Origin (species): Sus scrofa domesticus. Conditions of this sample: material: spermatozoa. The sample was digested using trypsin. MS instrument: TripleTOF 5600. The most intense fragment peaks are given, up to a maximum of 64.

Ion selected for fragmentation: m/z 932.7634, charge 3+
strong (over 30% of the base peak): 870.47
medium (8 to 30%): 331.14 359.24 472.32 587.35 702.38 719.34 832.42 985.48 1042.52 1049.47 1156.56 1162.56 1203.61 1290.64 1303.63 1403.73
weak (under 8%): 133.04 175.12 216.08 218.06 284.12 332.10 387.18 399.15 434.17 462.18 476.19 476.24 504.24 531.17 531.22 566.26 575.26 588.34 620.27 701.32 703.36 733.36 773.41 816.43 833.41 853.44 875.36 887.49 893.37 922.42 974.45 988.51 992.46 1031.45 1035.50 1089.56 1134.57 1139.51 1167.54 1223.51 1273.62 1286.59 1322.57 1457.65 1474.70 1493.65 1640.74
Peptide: VPGSYSGALC(cam)GLC(cam)GNFNGDPADDLALR
Confidence: 99%
Monoisotopic mass: 2795.2643 Da; Precursor error: +1.4 ppm; Precursor neutral mass: 2795.268 Da
Annotation:
ion	m/z
y(1)	175.12
internal-C(cam)G	218.06
y(3)	359.24
internal-DPAD	399.15
y(4)	472.32
b(5)	504.24
y(5)	587.35
b(8)-H2O	701.32
y(6)	702.38
b(8)	719.34
y(7)	773.41
b(9)	832.42
y(8)-NH3	853.44
y(8)	870.47
b(10)-H2O	974.45
y(9)	985.48
b(10)	992.46
b(11)-H2O	1031.45
y(10)	1042.52
b(11)	1049.47
y(11)-NH3	1139.51
y(11)	1156.56
b(12)	1162.56
y(12)-NH3	1286.59
y(12)	1303.63
b(13)	1322.57
y(14)-NH3	1457.65
y(14)	1474.70
b(15)	1493.65
b(16)	1640.74